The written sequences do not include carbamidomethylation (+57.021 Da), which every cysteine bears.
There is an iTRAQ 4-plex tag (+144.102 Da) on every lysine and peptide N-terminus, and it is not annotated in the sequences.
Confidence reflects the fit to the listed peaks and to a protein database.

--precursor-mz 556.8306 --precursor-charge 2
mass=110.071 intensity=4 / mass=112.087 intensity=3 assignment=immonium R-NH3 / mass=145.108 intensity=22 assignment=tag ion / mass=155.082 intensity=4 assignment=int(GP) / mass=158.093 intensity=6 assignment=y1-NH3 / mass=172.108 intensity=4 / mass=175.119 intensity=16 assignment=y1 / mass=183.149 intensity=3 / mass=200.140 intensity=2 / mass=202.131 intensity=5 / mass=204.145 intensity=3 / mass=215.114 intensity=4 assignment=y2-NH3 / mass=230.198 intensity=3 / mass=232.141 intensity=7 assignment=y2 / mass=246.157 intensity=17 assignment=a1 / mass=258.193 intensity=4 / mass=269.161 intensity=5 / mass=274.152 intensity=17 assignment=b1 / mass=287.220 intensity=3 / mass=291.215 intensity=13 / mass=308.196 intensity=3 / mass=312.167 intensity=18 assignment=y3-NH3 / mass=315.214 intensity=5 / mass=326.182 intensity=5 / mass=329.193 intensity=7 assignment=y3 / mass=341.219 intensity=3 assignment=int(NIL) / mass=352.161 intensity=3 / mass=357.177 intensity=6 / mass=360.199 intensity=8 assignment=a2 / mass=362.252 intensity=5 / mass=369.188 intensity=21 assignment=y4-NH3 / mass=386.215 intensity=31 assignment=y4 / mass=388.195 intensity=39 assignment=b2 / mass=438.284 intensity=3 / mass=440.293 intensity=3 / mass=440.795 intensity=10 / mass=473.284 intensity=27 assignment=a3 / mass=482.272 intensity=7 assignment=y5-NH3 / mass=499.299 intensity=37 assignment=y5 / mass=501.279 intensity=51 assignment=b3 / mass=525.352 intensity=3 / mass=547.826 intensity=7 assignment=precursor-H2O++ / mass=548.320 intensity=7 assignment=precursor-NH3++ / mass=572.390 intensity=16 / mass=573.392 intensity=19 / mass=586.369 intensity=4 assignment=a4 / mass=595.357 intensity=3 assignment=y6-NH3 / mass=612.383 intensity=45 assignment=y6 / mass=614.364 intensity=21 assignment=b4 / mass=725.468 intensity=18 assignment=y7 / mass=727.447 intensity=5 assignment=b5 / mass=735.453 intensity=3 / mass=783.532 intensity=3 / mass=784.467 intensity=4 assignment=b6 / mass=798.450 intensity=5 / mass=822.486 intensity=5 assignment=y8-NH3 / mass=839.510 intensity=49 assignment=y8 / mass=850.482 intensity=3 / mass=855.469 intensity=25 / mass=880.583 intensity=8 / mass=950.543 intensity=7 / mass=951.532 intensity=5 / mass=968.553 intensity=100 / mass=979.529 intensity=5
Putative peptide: ENILLGPGR
Estimated confidence: tentative, 50%
Other contenders: ENIILGPGR - tentative, 50%
Precursor neutral mass: 1111.647 Da

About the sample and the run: Sample: Mus musculus. The sample: material: sperm; itraq mix: Cmtm4 knockout and wild type. The protease used was trypsin. Spectrometer: Q Exactive.